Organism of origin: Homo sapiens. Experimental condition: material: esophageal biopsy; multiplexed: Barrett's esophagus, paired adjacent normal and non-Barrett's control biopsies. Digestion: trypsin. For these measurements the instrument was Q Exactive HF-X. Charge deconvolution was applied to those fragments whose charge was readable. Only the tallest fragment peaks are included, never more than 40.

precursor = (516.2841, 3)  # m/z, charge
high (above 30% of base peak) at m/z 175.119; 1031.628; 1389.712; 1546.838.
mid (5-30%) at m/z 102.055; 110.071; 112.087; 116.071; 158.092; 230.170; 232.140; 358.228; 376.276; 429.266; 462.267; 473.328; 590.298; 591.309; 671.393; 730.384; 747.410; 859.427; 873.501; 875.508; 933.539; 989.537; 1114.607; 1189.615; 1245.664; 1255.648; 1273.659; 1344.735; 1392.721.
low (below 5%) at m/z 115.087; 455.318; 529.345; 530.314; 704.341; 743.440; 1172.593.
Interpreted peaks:
| m/z | ion |
|---|---|
| 1546.838 | precursor |
| 175.119 | y1 |
| 230.170 | whole tag |
| 429.266 | b2 |
| 1273.659 | b9 |
| 1245.664 | a9 |
| 989.537 | y8 |
| 158.092 | y1-NH3 |
| 462.267 | y4 |
| 591.309 | y5 |
| 747.410 | y6 |
| 102.055 | E immonium |
| 358.228 | b1 |
| 859.427 | y7-NH3 |
| 1189.615 | y10 |
| 112.087 | R-NH3 immonium |
| 671.393 | b4 |
| 730.384 | y6-NH3 |
| 1255.648 | b9-H2O |
| 1172.593 | y10-NH3 |
| 530.314 | a3 |
Peptide: [+229.1629]-QAEIERETSVR [0.99]
Modifications: a TMT 6/10/11-plex tag on the N-terminus
Formula: C61[13C]4H112N19[15N]O23
Calculated monoisotopic mass: 1545.8314 Da
Matched intensity: 60%
Backbone bonds with an ion: 9 of 10
Observed mass: 1545.830 Da
Order not shown by the fragments: T8-S9